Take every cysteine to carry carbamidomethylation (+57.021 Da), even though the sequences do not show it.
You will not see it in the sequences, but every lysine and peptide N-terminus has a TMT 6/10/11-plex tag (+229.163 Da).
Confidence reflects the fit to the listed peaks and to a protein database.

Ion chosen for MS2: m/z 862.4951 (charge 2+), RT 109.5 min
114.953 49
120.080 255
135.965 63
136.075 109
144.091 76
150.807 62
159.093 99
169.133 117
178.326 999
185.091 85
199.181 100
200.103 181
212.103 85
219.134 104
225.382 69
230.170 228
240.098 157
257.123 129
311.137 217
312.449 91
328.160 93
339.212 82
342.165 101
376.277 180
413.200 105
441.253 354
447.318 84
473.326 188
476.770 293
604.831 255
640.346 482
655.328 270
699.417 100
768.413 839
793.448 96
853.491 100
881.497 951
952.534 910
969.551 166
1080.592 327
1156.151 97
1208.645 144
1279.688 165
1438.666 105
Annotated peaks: 219.13 = y2 +SL; 655.33 = b3 +FYD; 768.41 = b4 +L; 881.50 = b5 +L; 952.53 = b6 +A; 1080.59 = b7 +Q; 1208.65 = b8 +Q; 1279.69 = b9 +A; 853.49 = prec-H2O++; 200.10 = int. AQ; 257.12 = int. QQ; 328.16 = int. AQQ; 120.08 = imm. F; 136.08 = imm. Y; 230.17 = cleaved tag
ID: FYDLLAQQAILSL (99%)
Modifications: only the fixed ones
Precursor mass error: -0.2 ppm
Explained intensity: 49%
Bond coverage: 8 of 12
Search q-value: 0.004
Protein: Nucleoporin Nup37 (NUP37, Q8NFH4)
Position in protein: 192-204
Taxon: Homo sapiens
Precursor neutral mass: 1722.976 Da
Cleavage: one end was not made by the enzyme

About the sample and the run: Species of origin: Homo sapiens. Sample details: material: cultured cells. Cleavage enzyme: trypsin. MS2 spectra: HCD, acquired on Orbitrap Fusion Lumos.